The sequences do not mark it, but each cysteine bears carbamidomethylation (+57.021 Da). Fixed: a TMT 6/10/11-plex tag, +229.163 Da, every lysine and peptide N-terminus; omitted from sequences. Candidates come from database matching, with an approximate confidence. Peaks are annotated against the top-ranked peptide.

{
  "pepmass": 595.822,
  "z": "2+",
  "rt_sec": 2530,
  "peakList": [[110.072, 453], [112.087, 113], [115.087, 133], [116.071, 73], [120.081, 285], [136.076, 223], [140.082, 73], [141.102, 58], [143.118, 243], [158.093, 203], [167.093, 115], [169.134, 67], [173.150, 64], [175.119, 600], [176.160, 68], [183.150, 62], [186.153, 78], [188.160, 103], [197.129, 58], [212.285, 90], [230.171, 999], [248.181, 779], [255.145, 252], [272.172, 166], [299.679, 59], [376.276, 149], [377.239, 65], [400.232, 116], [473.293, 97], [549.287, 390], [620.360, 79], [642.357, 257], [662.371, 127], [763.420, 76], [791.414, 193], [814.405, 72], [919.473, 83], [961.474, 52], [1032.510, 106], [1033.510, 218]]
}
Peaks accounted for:
ion	m/z
y1 +R	175.119
y2 +P	272.172
y3 +Q	400.232
y5 +LE	642.357
y7 +GD	814.405
b1 +F	377.239
b3 +GD	549.287
b4 +L	662.371
b5 +E	791.414
b6 +Q	919.473
y1-NH3	158.093
y2-NH3	255.145
a5	763.420
immonium R-NH3	112.087
immonium F	120.081
tag ion	230.171
Call: FGDLEQPR (firm)
Chemical formula: C50[13C]4H84N13[15N]O16
Intensity explained: 53%
Protein's organism: Synechococcus elongatus
Residues whose order the peaks leave open: G2-D3

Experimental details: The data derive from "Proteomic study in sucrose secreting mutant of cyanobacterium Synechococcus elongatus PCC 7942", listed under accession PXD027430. Material from Synechococcus elongatus PCC 7942 = FACHB-805 was analysed. Sample conditions: strain: PCC 7942. Proteolytic enzyme: trypsin. MS instrument: Q Exactive HF.